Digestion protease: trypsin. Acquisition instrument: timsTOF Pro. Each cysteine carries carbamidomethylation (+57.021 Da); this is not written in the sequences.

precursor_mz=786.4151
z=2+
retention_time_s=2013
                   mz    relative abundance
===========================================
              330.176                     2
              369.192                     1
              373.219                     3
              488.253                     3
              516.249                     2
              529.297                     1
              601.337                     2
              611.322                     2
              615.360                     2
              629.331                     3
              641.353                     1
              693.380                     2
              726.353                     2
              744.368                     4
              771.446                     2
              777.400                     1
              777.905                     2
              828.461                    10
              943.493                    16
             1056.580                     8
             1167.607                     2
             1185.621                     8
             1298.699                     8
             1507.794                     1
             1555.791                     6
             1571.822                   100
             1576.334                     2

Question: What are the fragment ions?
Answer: 373.219 [y3] | 615.360 [y5] | 771.446 [y7] | 828.461 [y8] | 943.493 [y9] | 1056.580 [y10] | 1185.621 [y11] | 1298.699 [y12] | 693.380 [y13(2+)] | 516.249 [b4] | 629.331 [b5] | 744.368 [b6] | 1167.607 [y11-H2O] | 641.353 [y12-NH3(2+)] | 369.192 [b3-H2O] | 611.322 [b5-H2O] | 726.353 [b6-H2O] | 488.253 [a4] | 601.337 [a5] | 777.400 [p-H2O(2+)] | 777.905 [p-NH3(2+)] | 1571.822 [p]

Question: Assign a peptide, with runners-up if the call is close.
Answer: WSIELN[+0.9840]GGVNKPTR - 99%

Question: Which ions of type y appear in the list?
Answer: y3, y5, y7, y8, y9, y10, y11, y12 and y13.

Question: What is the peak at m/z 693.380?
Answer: At m/z 693.380 the ion is y13(2+), which denotes the last 13 residues (SIELNGGVNKPTR), charge 2+.